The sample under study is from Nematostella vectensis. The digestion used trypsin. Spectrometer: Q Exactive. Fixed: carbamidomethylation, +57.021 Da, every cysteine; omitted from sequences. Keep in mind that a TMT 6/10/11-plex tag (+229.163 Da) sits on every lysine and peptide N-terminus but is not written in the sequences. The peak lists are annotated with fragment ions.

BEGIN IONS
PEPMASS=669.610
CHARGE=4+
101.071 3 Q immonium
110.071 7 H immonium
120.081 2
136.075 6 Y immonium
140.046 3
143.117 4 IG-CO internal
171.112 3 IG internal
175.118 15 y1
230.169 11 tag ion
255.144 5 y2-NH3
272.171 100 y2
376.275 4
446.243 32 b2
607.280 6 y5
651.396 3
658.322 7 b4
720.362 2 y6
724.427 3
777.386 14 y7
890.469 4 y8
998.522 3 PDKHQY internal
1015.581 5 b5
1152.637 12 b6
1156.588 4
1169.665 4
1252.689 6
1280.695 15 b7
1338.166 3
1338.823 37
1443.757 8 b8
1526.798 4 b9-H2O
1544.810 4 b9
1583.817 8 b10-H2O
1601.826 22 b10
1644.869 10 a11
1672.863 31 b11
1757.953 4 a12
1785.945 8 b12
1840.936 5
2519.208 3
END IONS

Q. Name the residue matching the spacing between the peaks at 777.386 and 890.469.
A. The residue mass of leucine or isoleucine (L/I) is 113.084, which matches the gap of 113.083.

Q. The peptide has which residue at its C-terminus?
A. Arginine, symbol R.

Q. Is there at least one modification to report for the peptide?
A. No modification to report.

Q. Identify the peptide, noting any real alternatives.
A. TDPDKHQYTGALIGLGYDPR
P(correct): 0.99

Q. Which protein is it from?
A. RNA helicase (NEMVEDRAFT_v1g241253, A7RWZ4), residues 1209 to 1228.

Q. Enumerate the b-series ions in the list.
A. b2, b4, b5, b6, b7, b8, b9, b10, b11 and b12.